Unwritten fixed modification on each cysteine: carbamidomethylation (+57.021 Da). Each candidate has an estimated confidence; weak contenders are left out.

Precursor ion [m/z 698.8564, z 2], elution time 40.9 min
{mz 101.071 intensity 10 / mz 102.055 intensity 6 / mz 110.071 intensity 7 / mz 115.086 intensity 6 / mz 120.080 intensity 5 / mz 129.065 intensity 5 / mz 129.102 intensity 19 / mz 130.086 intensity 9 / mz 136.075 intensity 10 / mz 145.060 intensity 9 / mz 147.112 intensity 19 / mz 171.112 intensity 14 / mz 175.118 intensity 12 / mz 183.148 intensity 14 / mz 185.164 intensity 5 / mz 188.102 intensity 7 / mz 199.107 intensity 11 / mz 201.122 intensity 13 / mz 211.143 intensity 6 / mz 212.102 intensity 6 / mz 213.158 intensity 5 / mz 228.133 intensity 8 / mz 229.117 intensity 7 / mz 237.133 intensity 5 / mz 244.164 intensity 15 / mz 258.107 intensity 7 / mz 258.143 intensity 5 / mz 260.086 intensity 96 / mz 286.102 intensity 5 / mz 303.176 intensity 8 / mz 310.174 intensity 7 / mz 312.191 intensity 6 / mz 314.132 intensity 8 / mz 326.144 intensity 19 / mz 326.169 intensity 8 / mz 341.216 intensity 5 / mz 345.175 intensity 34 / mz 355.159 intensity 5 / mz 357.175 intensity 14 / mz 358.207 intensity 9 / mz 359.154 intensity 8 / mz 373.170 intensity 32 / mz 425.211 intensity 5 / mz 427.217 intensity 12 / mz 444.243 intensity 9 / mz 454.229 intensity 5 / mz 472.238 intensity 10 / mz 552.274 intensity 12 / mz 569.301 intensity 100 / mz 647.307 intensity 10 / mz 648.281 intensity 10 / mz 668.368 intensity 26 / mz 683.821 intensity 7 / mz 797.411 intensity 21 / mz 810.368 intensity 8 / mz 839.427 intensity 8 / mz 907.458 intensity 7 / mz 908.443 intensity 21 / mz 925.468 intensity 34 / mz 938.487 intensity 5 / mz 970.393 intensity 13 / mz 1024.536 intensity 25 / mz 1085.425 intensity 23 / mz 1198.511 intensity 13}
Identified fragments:
ion	m/z
y1 +K	147.11
y2 +P	244.16
y3 +N	358.21
y5 +PN	569.30
y6 +V	668.37
y7 +E	797.41
y9 +VQ	1024.54
b2 +SG	145.06
b3 +D	260.09
b4 +I	373.17
b5 +V	472.24
y1-H2O	129.10
y1-NH3	130.09
y5-NH3	552.27
b4-H2O	355.16
b5-H2O	454.23
a4	345.18
a5	444.24
internal-IV-CO	185.16
internal-DI-CO	201.12
internal-PN	212.10
internal-IV	213.16
internal-VQ	228.13
internal-DI	229.12
internal-QE	258.11
internal-PNN	326.14
internal-EVP	326.17
internal-IVQ	341.22
internal-VQE	357.18
internal-VPNN	425.21
immonium Q	101.07
immonium E	102.06
Leading candidate: SGDIVQEVPNNPK - near certain, 99%
Theoretical neutral mass: 1395.6994 Da | Backbone bonds with an ion: 10 of 12 | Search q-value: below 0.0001 | Protein: Probable E3 ubiquitin-protein ligase TRIML1 (LOC115595498, A0A671Z263) | Protein positions: 387-399 | Residues whose order the peaks leave open: S1-G2, P9-N10
Another precursor seems to contribute: TPLDCYSQEQR, charge 2, m/z 698.81; its peaks: y1 175.12, b2 199.11, y2 303.18, b3 312.19, b4 427.22, y5 647.31, y6 810.37, y7 970.39, y8 1085.43, y9 1198.51

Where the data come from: This one is from Sparus aurata. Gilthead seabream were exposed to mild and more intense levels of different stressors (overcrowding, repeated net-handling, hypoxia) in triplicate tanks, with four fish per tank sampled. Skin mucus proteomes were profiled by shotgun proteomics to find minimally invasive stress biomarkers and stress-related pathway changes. Sample details: material: skin mucus; treatment: hypoxia. Proteins were digested with trypsin. Instrument: Q Exactive.